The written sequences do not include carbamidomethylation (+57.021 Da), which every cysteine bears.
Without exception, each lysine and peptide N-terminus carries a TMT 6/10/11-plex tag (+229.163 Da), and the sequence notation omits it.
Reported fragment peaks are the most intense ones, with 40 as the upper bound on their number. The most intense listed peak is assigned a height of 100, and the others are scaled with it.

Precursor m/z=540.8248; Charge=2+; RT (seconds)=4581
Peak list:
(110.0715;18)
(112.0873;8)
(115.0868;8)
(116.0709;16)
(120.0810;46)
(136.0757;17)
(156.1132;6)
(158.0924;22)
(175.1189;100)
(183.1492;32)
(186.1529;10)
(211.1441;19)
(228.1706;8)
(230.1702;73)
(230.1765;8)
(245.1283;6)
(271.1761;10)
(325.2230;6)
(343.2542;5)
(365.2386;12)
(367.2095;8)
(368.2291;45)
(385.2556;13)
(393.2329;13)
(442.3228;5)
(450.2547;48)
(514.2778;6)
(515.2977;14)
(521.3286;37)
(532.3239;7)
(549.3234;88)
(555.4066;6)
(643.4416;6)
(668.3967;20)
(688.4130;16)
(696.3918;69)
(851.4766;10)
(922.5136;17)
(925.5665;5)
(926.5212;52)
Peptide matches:
  YGVFPLR (almost certain)
Mods: only the fixed ones
Precursor error: +1.8 ppm
Cleavages seen: 5 of 6
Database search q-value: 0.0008
Precursor neutral mass: 1079.635 Da
What each peak is: 112.0873 [Imm-R-NH3], 120.0810 [Imm-F], 136.0757 [Imm-Y], 158.0924 [y1-NH3], 175.1189 [y1], 183.1492 [int PL-CO], 211.1441 [int PL], 230.1702 [whole tag], 245.1283 [int FP], 271.1761 [y2-NH3], 365.2386 [a1], 368.2291 [y3-NH3], 385.2556 [y3], 393.2329 [b1], 450.2547 [b2], 515.2977 [y4-NH3], 521.3286 [a3], 532.3239 [y4], 549.3234 [b3], 668.3967 [a4], 688.4130 [y6], 696.3918 [b4]

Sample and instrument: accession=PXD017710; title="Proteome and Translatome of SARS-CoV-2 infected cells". Species sampled: Homo sapiens. Conditions of this sample: run type: fraction series; material: cells; fraction: 7. The proteins had been digested by trypsin. Fragment spectra were generated by HCD and measured on Q Exactive HF.